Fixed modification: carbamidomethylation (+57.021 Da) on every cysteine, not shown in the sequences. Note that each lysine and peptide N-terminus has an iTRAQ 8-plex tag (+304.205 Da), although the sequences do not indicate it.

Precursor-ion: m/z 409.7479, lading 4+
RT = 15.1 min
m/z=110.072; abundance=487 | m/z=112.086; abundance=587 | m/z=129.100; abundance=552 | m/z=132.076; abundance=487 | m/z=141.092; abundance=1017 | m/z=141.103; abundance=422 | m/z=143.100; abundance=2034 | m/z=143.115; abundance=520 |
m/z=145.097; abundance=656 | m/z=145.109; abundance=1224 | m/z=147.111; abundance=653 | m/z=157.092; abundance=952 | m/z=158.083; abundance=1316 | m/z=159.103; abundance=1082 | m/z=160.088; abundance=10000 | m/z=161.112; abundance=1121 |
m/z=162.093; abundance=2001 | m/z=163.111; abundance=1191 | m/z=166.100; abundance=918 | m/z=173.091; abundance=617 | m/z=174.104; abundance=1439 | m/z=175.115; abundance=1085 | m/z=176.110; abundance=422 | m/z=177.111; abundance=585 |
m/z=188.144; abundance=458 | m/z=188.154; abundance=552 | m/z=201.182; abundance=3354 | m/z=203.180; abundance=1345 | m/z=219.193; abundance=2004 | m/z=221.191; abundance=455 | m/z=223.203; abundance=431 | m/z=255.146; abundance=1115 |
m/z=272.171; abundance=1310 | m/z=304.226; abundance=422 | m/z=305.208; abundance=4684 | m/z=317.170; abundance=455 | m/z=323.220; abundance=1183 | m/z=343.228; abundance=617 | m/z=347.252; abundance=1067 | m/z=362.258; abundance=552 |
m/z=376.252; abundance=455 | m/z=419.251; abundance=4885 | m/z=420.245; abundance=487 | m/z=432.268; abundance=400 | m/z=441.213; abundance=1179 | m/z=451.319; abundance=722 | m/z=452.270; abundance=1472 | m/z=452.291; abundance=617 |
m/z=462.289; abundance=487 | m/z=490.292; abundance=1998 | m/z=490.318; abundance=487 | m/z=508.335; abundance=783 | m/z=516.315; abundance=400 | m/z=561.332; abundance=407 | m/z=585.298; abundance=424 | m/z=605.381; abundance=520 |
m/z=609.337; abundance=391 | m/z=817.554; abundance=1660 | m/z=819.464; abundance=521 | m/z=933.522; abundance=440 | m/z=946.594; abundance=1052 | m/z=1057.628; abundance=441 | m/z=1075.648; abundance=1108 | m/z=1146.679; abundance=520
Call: NAAEELKPR
ID confidence: probable
Modifications: only the fixed ones
Elemental formula: C57[13C]14H122N20[15N]2O21
Calculated mass: 1634.9565 Da
Share of listed intensity explained: 21%
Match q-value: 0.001
Observed mass: 1634.962 Da
Interpreted peaks:
| m/z | ion |
|---|---|
| 112.086 | imm. R-NH3 |
| 255.146 | y2-NH3 |
| 272.171 | y2 |
| 419.251 | b1 |
| 462.289 | a2 |
| 490.292 | b2 |
| 561.332 | b3 |
| 817.554 | y4 |
| 946.594 | y5 |
| 1057.628 | y6-H2O |
| 1075.648 | y6 |
| 1146.679 | y7 |

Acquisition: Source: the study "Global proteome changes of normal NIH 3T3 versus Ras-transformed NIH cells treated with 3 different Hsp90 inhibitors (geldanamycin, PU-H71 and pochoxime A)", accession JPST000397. Derived from Mus musculus. Experimental condition: material: cultured fibroblast cells; time: 24 h treatment; medium: DMEM with 10% fetal bovine serum; mixed in run: normal NIH-3T3 and Ras-transformed NIH-3T3 cells treated with vehicle (DMSO), geldanamycin, PU-H71 or pochoxime A. Digestion of the proteins employed trypsin. Data were collected on TripleTOF 5600.